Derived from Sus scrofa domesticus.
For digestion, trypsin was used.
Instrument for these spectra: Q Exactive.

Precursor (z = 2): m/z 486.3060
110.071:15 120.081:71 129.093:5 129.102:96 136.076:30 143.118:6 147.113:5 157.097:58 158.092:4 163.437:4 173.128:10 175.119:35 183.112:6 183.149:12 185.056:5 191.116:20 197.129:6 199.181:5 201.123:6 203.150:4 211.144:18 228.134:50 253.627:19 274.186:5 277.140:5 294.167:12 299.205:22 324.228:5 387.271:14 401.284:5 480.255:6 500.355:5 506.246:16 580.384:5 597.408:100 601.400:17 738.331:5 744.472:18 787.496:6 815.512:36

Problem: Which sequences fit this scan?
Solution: GVAFPLIVR (confidence 99%)

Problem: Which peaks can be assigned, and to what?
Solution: y1 = 175.119; y2 = 274.186; y3 = 387.271; y4 = 500.355; y5 = 597.408; y5²⁺ = 299.205; y6 = 744.472; y7 = 815.512; b2 = 157.097; b3 = 228.134; y1-NH3 = 158.092; y5-NH3 = 580.384; a2 = 129.102; internal PL-CO = 183.149; internal PL = 211.144; internal PLI = 324.228; imm. F = 120.081

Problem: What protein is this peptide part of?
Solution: Endothelial protein C receptor (A0A481AA16), residues 169 to 177; number of other genes with the same peptide: 9.

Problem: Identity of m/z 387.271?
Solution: Assignment for m/z 387.271: y3, i.e. the last 3 residues (IVR), charge 1+.